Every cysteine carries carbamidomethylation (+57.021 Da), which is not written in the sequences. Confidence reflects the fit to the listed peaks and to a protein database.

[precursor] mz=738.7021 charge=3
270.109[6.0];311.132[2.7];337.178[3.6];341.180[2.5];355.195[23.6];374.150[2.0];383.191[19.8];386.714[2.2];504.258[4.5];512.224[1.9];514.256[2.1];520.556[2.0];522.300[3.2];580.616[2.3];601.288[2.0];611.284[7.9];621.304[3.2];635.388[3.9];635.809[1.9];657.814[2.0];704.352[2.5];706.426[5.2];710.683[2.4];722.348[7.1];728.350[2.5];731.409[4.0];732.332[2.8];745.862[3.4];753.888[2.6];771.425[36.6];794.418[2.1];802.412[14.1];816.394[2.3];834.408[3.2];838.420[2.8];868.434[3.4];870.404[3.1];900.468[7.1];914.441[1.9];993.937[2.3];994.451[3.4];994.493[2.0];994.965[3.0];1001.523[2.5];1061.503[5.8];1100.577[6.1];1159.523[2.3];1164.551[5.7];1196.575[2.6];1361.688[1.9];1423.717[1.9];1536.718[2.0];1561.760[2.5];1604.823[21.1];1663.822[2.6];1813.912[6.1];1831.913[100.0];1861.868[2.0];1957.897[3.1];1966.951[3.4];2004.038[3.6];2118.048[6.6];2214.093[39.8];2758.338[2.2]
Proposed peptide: PDGIPMPDKYSLEPVADELK
Conf.: confident
Protein's organism: Mus musculus
Measured neutral mass: 2213.084 Da
Order not fixed by the main ion series: P1-D2, P5-M6, D8-Y10, P14-A16, D17-K20
Annotated peaks: b3 270.109; int. PDK 341.180; a4 355.195; b4 383.191; y4 504.258; b11++ 601.288; b6 611.284; b12++ 657.814; b13++ 722.348; y13++ 753.888; y7 771.425; y14++ 802.412; y8 900.468; y18++ 1001.523; y10 1100.577; y16-H2O 1813.912; y16 1831.913; precursor 2214.093

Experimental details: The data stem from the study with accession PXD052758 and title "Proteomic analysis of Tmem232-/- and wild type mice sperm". Sample source (organism): Mus musculus. Recorded for this sample: material: sperm from caudal epididymis; time: 8 weeks old; multiplexed genotypes: Tmem232 knockout and wild type. Proteolysis: trypsin. Instrument used: timsTOF Pro. Where isotope peaks gave a fragment's charge, it was converted to its singly charged m/z.